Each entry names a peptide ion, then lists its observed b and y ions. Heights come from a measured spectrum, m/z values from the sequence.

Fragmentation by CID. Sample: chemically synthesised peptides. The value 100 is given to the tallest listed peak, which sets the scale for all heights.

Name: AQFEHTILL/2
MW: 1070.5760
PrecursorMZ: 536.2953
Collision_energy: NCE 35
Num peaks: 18
200.103 4 b2
245.186 29 y2
347.171 1 b3
358.270 1 y3
363.213 1 y6++
414.206 7 b7++
436.747 1 y7++
459.318 1 y4
470.748 100 b8++
476.214 1 b4
500.777 1 y8++
596.377 1 y5
613.273 2 b5
714.321 1 b6
725.419 2 y6
827.405 63 b7
872.488 12 y7
940.489 43 b8

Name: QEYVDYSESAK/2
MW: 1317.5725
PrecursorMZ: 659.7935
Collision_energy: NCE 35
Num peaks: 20
218.150 1 y2
258.108 7 b2
305.182 5 y3
400.177 1 y7++
421.172 4 b3
434.225 8 y4
449.711 1 y8++
520.240 10 b4
521.257 80 y5
531.243 14 y9++
595.764 2 y10++
635.267 3 b5
684.320 34 y6
798.330 6 b6
799.347 100 y7
885.362 1 b7
898.415 22 y8
1061.479 21 y9
1172.474 1 b10
1190.521 1 y10

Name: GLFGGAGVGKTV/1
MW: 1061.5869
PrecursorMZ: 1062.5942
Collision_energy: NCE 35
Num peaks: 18
318.181 1 b3
347.229 2 y3
375.203 1 b4
404.250 8 y4
432.224 1 b5
503.261 10 b6
503.319 10 y5
560.283 30 b7
560.340 30 y6
631.377 30 y7
659.351 23 b8
688.399 19 y8
716.373 9 b9
745.420 33 y9
844.468 34 b10
892.489 34 y10
945.515 100 b11
1005.573 1 y11

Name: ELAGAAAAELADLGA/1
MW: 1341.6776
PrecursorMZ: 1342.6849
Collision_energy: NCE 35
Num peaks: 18
442.230 1 b5
513.267 1 b6
584.304 2 b7
655.341 6 b8
688.351 1 y7
759.388 1 y8
784.384 8 b9
830.425 1 y9
897.468 16 b10
901.463 1 y10
968.505 17 b11
972.500 1 y11
1029.521 1 y12
1083.532 43 b12
1100.558 2 y13
1196.616 100 b13
1213.642 1 y14
1253.637 41 b14

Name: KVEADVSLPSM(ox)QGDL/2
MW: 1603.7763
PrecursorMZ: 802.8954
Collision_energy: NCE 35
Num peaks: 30
228.171 1 b2
247.129 1 y2
357.213 1 b3
428.250 1 b4
432.209 2 y4
470.261 1 b9++
543.277 13 b5
579.244 2 y5
587.295 1 b11++
642.346 19 b6
651.324 2 b12++
666.276 2 y6
679.835 2 b13++
729.378 11 b7
737.348 27 b14++
763.329 100 y7
842.462 95 b8
876.413 9 y8
939.515 2 b9
963.445 17 y9
1026.547 2 b10
1062.514 3 y10
1173.582 2 b11
1177.541 2 y11
1248.578 2 y12
1301.641 1 b12
1358.662 1 b13
1377.620 1 y13
1473.689 1 b14
1476.689 1 y14

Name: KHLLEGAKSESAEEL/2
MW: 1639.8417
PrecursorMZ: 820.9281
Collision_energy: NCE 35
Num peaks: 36
266.161 4 b2
375.219 5 b7++
379.245 4 b3
390.187 9 y3
439.266 3 b8++
461.224 1 y4
482.235 6 y9++
492.329 8 b4
510.746 1 y10++
547.304 2 b10++
548.256 5 y5
575.267 6 y11++
621.372 12 b5
626.338 8 b12++
677.299 7 y6
678.393 7 b6
688.351 12 y13++
690.859 62 b13++
749.430 17 b7
755.381 100 b14++
756.881 73 y14++
764.331 33 y7
877.525 9 b8
892.426 9 y8
963.463 2 y9
964.557 3 b9
1020.484 16 y10
1093.600 10 b10
1149.527 12 y11
1180.632 2 b11
1251.669 33 b12
1262.611 9 y12
1375.695 5 y13
1380.712 6 b13
1509.754 1 b14
1512.754 3 y14

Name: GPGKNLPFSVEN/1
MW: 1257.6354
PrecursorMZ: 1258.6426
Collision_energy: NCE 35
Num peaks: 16
361.172 1 y3
448.204 1 y4
454.241 3 b5
567.325 36 b6
595.272 1 y5
664.378 4 b7
692.325 52 y6
805.409 19 y7
811.446 17 b8
898.478 18 b9
919.452 5 y8
997.547 100 b10
1047.547 10 y9
1104.568 51 y10
1126.589 95 b11
1201.621 4 y11

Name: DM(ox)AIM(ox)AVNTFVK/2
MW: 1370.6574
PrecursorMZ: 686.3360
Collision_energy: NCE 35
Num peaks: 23
246.181 6 y2
263.070 19 b2
334.107 33 b3
354.208 1 y6++
393.250 6 y3
447.191 21 b4
463.244 2 y8++
494.297 12 y4
555.305 6 y10++
594.226 13 b5
608.340 38 y5
628.823 7 y11++
665.263 21 b6
707.409 20 y6
764.332 21 b7
778.446 31 y7
878.375 6 b8
925.481 100 y8
979.422 5 b9
1038.565 21 y9
1109.602 33 y10
1126.491 5 b10
1225.559 10 b11